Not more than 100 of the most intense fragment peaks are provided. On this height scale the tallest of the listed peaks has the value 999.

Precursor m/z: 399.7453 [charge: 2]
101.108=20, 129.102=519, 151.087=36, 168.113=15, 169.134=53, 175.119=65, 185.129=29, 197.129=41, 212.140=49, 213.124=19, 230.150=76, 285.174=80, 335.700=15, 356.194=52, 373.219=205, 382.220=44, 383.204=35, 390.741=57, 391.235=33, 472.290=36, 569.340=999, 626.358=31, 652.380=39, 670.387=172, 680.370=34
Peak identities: a_1+ at 101.108; PV-CO internal at 169.134; y_1+ at 175.119; PV internal at 197.129; b_2-H2O+ at 212.140; b_2-NH3+ at 213.124; b_2+ at 230.150; y_5++ at 285.174; y_6++ at 335.700; y_3-NH3+ at 356.194; y_3+ at 373.219; p-H2O++ at 390.741; p-NH3++ at 391.235; y_4+ at 472.290; y_5+ at 569.340; y_6-H2O+ at 652.380; y_6+ at 670.387
Peptide matches:
- KTPVPTR (99%)
Mods: none
Calculated monoisotopic mass: 797.4759 Da
Explained intensity: 73%
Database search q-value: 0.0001
From protein: Uncharacterized protein (Amuc_0126, B2ULS6)
Residues: 744-750
Organism: Akkermansia muciniphila
Precursor neutral mass: 797.476 Da
Order not shown by the fragments: P5-T6

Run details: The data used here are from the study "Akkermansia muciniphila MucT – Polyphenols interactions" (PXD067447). Taxon: Akkermansia muciniphila ATCC BAA-835. Proteolytic enzyme: trypsin. The instrument was Orbitrap Exploris 480, and the fragmentation method was HCD.